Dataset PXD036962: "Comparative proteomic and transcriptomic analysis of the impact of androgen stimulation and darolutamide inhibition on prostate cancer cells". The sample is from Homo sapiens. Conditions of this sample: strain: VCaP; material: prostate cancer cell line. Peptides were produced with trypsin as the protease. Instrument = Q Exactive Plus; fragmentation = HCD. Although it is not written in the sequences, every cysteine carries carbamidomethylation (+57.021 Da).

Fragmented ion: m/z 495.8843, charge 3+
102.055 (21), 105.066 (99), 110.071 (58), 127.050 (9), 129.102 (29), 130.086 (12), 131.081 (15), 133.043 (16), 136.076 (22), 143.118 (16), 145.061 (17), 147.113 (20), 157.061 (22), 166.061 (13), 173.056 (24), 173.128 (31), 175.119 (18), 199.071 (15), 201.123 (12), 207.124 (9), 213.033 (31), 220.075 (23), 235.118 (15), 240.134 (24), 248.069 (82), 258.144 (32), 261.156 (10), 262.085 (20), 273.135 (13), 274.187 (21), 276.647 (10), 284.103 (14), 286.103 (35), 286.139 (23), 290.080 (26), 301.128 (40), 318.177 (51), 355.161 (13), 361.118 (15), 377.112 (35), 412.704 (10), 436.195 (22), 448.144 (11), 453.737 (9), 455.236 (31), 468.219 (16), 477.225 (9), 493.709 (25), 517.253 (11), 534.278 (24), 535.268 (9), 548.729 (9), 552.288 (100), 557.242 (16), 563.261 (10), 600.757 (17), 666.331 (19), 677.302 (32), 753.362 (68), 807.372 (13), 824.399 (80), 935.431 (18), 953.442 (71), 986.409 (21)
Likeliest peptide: DGISCEASNPHGNK 99%
Formula: C58H92N20O24S; Precursor mass error: -0.2 ppm; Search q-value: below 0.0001; Protein match: Basal cell adhesion molecule (BCAM, P50895); Residues: 518-531
Fragment assignments:
y(5)	552.288
int(SC)	248.069
y(8)	824.399
y(9)	953.442
y(7)	753.362
imm H	110.071
y(3)	318.177
int(SCE)	377.112
a(3)	258.144
y(13)-NH3^2	677.302
y(4)	455.236
int(IS-CO)	173.128
y(1)-H2O	129.102
int(CE)	290.080
b(2)	173.056
int(SC-CO)	220.075
b(3)	286.139
int(SNPH)	436.195
imm E	102.055
y(1)	147.113
int(CE-CO)	262.085
y(6)	666.331
y(9)-H2O	935.431
y(11)^2	600.757
a(2)	145.061
y(9)-H2O^2	468.219
y(10)^2	557.242
imm C(cam)	133.043
int(PH)	235.118
int(CEA)	361.118
y(2)^2	131.081
b(4)-H2O	355.161
y(8)-NH3	807.372
y(1)-NH3	130.086
int(IS)	201.123
y(8)^2	412.704
y(2)	261.156
y(5)^2	276.647
int(PH-CO)	207.124
y(10)-NH3^2	548.729
y(9)^2	477.225